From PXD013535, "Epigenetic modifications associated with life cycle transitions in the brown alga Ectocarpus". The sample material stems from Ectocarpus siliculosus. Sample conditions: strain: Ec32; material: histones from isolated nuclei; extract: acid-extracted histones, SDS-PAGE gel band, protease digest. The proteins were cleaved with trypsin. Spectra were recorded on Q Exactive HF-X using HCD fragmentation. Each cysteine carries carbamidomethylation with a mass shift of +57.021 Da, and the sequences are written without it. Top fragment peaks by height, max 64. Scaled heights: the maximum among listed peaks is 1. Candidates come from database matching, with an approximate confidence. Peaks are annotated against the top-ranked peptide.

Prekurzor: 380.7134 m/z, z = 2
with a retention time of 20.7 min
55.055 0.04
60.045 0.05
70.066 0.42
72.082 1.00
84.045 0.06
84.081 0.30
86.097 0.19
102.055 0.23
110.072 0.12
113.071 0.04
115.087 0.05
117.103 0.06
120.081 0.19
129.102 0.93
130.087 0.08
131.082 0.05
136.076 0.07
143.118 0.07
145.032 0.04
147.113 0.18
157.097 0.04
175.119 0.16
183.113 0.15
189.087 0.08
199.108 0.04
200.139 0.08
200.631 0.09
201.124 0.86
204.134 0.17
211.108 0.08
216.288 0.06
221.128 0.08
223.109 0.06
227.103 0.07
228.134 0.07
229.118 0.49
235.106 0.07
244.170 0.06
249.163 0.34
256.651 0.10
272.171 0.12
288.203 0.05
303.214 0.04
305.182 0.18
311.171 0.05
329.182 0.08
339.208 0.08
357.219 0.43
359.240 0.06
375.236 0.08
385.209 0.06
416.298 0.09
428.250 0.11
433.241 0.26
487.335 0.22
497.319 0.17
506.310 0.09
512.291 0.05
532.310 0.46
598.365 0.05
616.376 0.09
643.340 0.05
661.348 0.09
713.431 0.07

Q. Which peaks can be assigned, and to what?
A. 72.082: imm(V); 129.102: y1-H2O; 201.124: a2; 229.118: b2; 532.310: y6; 84.081: imm(K-NH3); 433.241: y5; 102.055: imm(E); 305.182: y3; 147.113: y1; 204.134: y2; 661.348: y7; 130.087: y1-NH3; 211.108: b2-H2O; 228.134: int VGA; 385.209: b4; 84.045: imm(E-H2O); 643.340: y7-H2O

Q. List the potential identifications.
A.
1) VEVGATGK [0.99]
Another precursor seems to contribute: AKEVPEAIRK, charge 3, m/z 380.90; its peaks: 200.139: b2; 303.214: y2; 329.182: b3; 416.298: y3; 428.250: b4; 487.335: y4; 616.376: y5; 713.431: y6